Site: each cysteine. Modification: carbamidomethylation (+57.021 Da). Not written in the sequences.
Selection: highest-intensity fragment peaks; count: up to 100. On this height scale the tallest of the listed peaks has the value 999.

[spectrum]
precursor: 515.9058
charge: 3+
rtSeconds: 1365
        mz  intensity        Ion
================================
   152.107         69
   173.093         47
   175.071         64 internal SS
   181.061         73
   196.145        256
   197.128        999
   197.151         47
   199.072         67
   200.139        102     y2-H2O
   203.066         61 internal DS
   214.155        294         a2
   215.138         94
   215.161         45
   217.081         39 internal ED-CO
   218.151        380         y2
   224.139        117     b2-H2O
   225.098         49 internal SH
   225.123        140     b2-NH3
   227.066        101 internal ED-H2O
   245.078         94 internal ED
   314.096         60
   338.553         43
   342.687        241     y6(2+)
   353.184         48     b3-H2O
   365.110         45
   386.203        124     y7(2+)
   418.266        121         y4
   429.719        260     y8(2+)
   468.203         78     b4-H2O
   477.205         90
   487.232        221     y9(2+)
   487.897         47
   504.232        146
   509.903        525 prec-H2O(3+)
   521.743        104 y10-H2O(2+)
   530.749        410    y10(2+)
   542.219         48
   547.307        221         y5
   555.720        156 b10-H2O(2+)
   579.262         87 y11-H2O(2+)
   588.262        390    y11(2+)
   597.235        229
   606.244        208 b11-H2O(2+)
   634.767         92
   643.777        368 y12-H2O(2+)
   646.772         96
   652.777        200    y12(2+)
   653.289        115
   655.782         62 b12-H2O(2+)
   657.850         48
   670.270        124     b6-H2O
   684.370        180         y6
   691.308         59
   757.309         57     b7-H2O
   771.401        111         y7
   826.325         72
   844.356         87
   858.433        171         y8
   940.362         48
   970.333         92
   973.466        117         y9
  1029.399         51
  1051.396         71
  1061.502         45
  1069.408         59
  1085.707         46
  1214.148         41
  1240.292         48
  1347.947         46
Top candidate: QLEDSDSSHETVAK, high, 99%
Modifications: none
Precursor error: +0.1 ppm
Matched intensity: 63%
Cleavages seen: 10 of 13
Source protein: Serine/threonine-protein phosphatase 4 regulatory subunit 2 (RvY_17823-1, A0A1D1W3I9)
Taxon: Ramazzottius varieornatus
Observed mass: 1544.696 Da
Order not fixed by the main ion series: Q1-L2, T11-V12, A13-K14

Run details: Species listed for the study: Ramazzottius varieornatus and Hypsibius exemplaris. Conditions of this sample: material: storage cells; treatment: starved 48 h. Protease for the digest: trypsin. MS/MS on Orbitrap Exploris 480, fragmentation by HCD.